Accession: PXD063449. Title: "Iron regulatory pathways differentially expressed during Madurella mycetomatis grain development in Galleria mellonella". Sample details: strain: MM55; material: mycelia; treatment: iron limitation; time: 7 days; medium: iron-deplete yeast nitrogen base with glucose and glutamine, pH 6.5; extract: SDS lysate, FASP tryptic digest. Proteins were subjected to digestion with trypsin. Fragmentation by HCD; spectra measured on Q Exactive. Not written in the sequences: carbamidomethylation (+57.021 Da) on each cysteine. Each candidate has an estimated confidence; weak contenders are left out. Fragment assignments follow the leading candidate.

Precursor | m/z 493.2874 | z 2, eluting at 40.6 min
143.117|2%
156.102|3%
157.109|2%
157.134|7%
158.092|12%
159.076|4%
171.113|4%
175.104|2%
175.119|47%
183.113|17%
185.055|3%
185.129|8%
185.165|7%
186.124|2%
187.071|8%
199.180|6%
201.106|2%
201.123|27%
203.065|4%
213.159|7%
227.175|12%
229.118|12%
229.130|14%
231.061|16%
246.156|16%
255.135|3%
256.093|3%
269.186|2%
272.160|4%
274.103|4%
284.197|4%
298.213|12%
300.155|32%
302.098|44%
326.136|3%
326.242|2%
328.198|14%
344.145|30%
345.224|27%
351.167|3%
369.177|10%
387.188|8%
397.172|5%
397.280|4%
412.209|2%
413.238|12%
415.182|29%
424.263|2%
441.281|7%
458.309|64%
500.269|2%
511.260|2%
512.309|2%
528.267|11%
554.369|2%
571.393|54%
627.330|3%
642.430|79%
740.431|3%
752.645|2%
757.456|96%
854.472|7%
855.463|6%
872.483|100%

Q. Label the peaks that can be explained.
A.
175.119 y1 +R
246.156 y2 +A
345.224 y3 +V
458.309 y4 +L
571.393 y5 +L
642.430 y6 +A
757.456 y7 +D
872.483 y8 +D
229.118 b2 +ID
344.145 b3 +D
415.182 b4 +A
528.267 b5 +L
157.109 y1-H2O
158.092 y1-NH3
229.130 y2-NH3
328.198 y3-NH3
441.281 y4-NH3
554.369 y5-NH3
854.472 y8-H2O
855.463 y8-NH3
326.136 b3-H2O
397.172 b4-H2O
201.123 a2
387.188 a4
500.269 a5
143.117 internal VA-CO
157.134 internal AL-CO
159.076 internal DA-CO
171.113 internal VA
185.129 internal AL
185.165 internal LV-CO
187.071 internal DA
199.180 internal LL-CO
203.065 internal DD-CO
213.159 internal LV
227.175 internal LL
231.061 internal DD
284.197 internal LVA
298.213 internal ALL
300.155 internal DAL
302.098 internal DDA
326.242 internal LLV
397.280 internal ALLV
413.238 internal DALL

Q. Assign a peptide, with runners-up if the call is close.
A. IDDALLVAR 99%

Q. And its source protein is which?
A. Adenylate kinase (ADK1, A0A175WAX1), residues 156 to 164.

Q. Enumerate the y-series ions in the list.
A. y1, y2, y3, y4, y5, y6, y7 and y8.

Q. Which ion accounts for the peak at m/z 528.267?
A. mz=528.267; ion=b5; description=the first 5 residues (IDDAL), charge 1+

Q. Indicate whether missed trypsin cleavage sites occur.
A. No, none.